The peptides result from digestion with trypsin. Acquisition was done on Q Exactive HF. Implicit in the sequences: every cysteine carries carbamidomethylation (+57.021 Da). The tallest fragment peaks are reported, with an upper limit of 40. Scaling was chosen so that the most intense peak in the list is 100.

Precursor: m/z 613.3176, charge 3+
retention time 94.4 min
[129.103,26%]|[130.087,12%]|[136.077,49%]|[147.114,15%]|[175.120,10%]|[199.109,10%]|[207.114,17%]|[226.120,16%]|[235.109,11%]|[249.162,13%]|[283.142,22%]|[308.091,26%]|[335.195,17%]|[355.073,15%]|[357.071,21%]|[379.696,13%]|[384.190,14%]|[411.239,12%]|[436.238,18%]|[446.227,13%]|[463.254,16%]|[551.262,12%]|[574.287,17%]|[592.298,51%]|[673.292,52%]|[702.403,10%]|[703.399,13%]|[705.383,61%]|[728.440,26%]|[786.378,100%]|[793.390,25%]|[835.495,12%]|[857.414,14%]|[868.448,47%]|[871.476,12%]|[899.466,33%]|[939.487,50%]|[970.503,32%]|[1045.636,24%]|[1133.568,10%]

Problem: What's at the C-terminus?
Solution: K (lysine).

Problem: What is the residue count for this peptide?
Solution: A total of 16 residues.

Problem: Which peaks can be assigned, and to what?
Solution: 147.114 y1, 335.195 y3, 463.254 y4, 592.298 y5, 705.383 y6, 868.448 y7, 939.487 y8, 673.292 b6, 786.378 b7, 899.466 b8, 970.503 b9, 1133.568 b10, 129.103 y1-H2O, 130.087 y1-NH3, 446.227 y4-NH3, 574.287 y5-H2O, 207.114 AY-CO internal, 235.109 AY internal, 136.077 immonium Y

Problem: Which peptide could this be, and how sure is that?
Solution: TQDRGDLIAYLEQSTK
Confidence: very strong

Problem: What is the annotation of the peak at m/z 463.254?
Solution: The peak at m/z 463.254 belongs to y4, i.e. the last 4 residues (QSTK), charge 1+.

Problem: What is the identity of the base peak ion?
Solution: The annotation at m/z 786.378 is b7, which stands for the first 7 residues (TQDRGDL), charge 1+.